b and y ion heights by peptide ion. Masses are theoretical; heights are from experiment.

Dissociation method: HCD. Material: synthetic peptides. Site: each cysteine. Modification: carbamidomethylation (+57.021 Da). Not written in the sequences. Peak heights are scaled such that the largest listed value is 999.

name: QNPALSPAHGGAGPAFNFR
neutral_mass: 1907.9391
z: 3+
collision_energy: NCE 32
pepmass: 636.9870
peaks:
  175.119: 70  # y1
  243.109: 280  # b2
  322.187: 20  # y2
  376.198: 30  # y6²⁺
  404.709: 20  # y7²⁺
  411.199: 20  # b4
  436.230: 50  # y3
  565.778: 480  # y11²⁺
  583.299: 90  # y4
  601.297: 80  # y12²⁺
  649.823: 629  # y13²⁺
  654.336: 50  # y5
  693.339: 549  # y14²⁺
  749.881: 300  # y15²⁺
  751.389: 160  # y6
  785.400: 260  # y16²⁺
  808.410: 230  # y7
  833.926: 999  # y17²⁺
  879.447: 70  # y8
  890.948: 30  # y18²⁺
  916.464: 40  # b9
  936.469: 210  # y9
  993.490: 649  # y10
  1130.549: 140  # y11
  1201.586: 50  # y12
  1298.639: 160  # y13
  1385.671: 40  # y14
  1498.755: 20  # y15
  1569.792: 10  # y16

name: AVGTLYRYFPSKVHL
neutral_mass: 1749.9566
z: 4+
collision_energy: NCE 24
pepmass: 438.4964
peaks:
  132.102: 30  # y1
  171.113: 150  # b2
  269.161: 60  # y2
  340.708: 150  # y6²⁺
  368.229: 20  # y3
  414.242: 10  # y7²⁺
  437.240: 220  # y10³⁺
  474.935: 80  # y11³⁺
  496.324: 20  # y4
  508.617: 70  # y12³⁺
  527.624: 999  # y13³⁺
  560.647: 90  # y14³⁺
  573.825: 20  # y9²⁺
  583.356: 60  # y5
  655.356: 180  # y10²⁺
  680.409: 300  # y6
  711.898: 260  # y11²⁺
  762.422: 30  # y12²⁺
  790.933: 70  # y13²⁺

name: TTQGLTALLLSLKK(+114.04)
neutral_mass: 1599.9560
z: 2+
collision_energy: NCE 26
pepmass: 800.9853
peaks:
  203.103: 100  # b2
  261.156: 450  # y1
  331.161: 60  # b3
  388.183: 180  # b4
  389.251: 290  # y2
  501.267: 280  # b5
  502.335: 250  # y3
  589.367: 919  # y4
  602.314: 150  # b6
  673.352: 210  # b7
  699.938: 619  # y12²⁺
  702.451: 729  # y5
  750.461: 100  # y13²⁺
  786.436: 260  # b8
  815.535: 739  # y6
  899.520: 300  # b9
  928.619: 539  # y7
  999.656: 579  # y8
  1012.604: 180  # b10
  1099.636: 90  # b11
  1100.704: 999  # y9
  1213.788: 110  # y10
  1270.809: 480  # y11
  1398.868: 120  # y12

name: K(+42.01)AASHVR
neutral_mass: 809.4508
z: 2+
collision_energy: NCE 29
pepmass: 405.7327
peaks:
  175.119: 210  # y1
  242.150: 260  # b2
  274.187: 70  # y2
  285.161: 40  # y5²⁺
  313.187: 120  # b3
  411.246: 130  # y3
  498.278: 260  # y4
  569.315: 999  # y5
  640.353: 749  # y6

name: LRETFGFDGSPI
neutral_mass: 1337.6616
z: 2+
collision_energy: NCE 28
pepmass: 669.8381
peaks:
  229.155: 999  # y2
  316.187: 30  # y3
  483.738: 20  # b8²⁺
  500.283: 10  # b4
  512.248: 10  # b9²⁺
  555.764: 10  # b10²⁺
  604.291: 10  # b11²⁺
  647.351: 30  # b5
  704.373: 20  # b6
  851.441: 40  # b7
  966.468: 50  # b8
  1023.489: 40  # b9
  1110.521: 460  # b10

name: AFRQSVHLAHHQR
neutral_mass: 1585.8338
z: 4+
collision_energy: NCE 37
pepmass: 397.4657
peaks:
  175.119: 480  # y1
  219.113: 50  # b2
  220.622: 699  # y3²⁺
  289.151: 430  # y4²⁺
  295.656: 20  # b5²⁺
  300.163: 110  # y7³⁺
  303.178: 829  # y2
  324.670: 160  # y5²⁺
  333.186: 10  # y8³⁺
  362.197: 30  # y9³⁺
  375.214: 230  # b3
  381.212: 150  # y6²⁺
  413.720: 350  # b7²⁺
  440.236: 999  # y3
  449.741: 140  # y7²⁺
  470.262: 80  # b8²⁺
  503.272: 120  # b4
  505.780: 30  # b9²⁺
  505.940: 30  # y12³⁺
  577.295: 390  # y4
  590.305: 420  # b5
  648.332: 739  # y5
  689.373: 390  # b6
  761.417: 340  # y6
  826.432: 130  # b7
  898.475: 20  # y7
  939.516: 70  # b8
  1010.553: 60  # b9

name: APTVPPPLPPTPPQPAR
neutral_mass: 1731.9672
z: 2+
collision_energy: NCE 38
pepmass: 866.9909
peaks:
  169.097: 200  # b2
  175.119: 100  # y1
  270.145: 330  # b3
  343.209: 20  # y3
  369.213: 60  # b4
  432.240: 20  # y8²⁺
  480.767: 729  # y9²⁺
  568.320: 20  # y5
  634.362: 829  # y12²⁺
  665.373: 220  # y6
  682.888: 180  # y13²⁺
  766.421: 30  # y7
  863.473: 230  # y8
  960.526: 999  # y9
  1073.610: 80  # y10
  1170.663: 410  # y11
  1267.716: 360  # y12
  1364.769: 809  # y13

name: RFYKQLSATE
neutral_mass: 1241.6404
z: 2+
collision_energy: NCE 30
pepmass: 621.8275
peaks:
  148.060: 278  # y1
  249.108: 999  # y2
  304.177: 55  # b2
  320.145: 111  # y3
  362.200: 111  # b5²⁺
  407.177: 166  # y4
  418.742: 111  # b6²⁺
  462.259: 166  # b7²⁺
  467.240: 278  # b3
  497.777: 389  # b8²⁺
  548.301: 389  # b9²⁺
  595.335: 389  # b4
  723.394: 333  # b5
  836.478: 444  # b6
  923.510: 222  # b7
  994.547: 444  # b8

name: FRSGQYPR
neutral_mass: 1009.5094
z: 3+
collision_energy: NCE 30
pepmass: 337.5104
peaks:
  136.589: 90  # y2²⁺
  175.119: 589  # y1
  196.108: 20  # b3²⁺
  224.619: 10  # b4²⁺
  272.172: 999  # y2
  288.648: 20  # b5²⁺
  304.177: 120  # b2
  391.209: 30  # b3
  432.228: 60  # y7²⁺
  435.235: 280  # y3
  448.230: 210  # b4
  563.294: 10  # y4
  576.289: 370  # b5

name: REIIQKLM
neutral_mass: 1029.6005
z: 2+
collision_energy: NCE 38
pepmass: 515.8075
peaks:
  150.058: 170  # y1
  263.142: 140  # y2
  286.151: 140  # b2
  384.740: 80  # b6²⁺
  391.237: 50  # y3
  399.235: 470  # b3
  441.282: 370  # b7²⁺
  512.319: 959  # b4
  640.378: 999  # b5
  768.473: 709  # b6

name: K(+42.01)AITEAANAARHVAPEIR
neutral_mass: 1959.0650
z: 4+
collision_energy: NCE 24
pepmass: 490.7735
peaks:
  242.150: 280  # b2
  257.653: 370  # y4²⁺
  288.203: 270  # y2
  293.166: 60  # b5²⁺
  328.684: 60  # b6²⁺
  355.234: 160  # b3
  364.203: 30  # b7²⁺
  411.899: 220  # y11³⁺
  426.230: 260  # b12³⁺
  435.578: 160  # y12³⁺
  459.257: 549  # y13³⁺
  482.932: 999  # b14³⁺
  502.271: 50  # y14³⁺
  514.298: 979  # y4
  524.804: 330  # y9²⁺
  535.953: 420  # y15³⁺
  558.297: 110  # b16³⁺
  560.323: 450  # y10²⁺
  570.312: 120  # b11²⁺
  573.648: 799  # y16³⁺
  585.336: 410  # y5
  597.327: 360  # y17³⁺
  617.344: 889  # y11²⁺
  638.841: 460  # b12²⁺
  652.863: 450  # y12²⁺
  656.361: 350  # b6
  688.376: 270  # b13²⁺
  723.894: 180  # b14²⁺
  727.398: 120  # b7
  752.903: 190  # y14²⁺
  803.426: 240  # y15²⁺

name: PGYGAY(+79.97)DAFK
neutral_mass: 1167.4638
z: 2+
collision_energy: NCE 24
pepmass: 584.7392
peaks:
  147.113: 689  # y1
  155.081: 539  # b2
  294.181: 70  # y2
  318.145: 320  # b3
  365.218: 310  # y3
  375.166: 50  # b4
  446.203: 50  # b5
  507.702: 250  # y8²⁺
  689.233: 50  # b6
  723.275: 120  # y5
  794.312: 210  # y6
  804.260: 320  # b7
  851.333: 999  # y7
  875.297: 80  # b8
  1014.397: 360  # y8
  1071.418: 769  # y9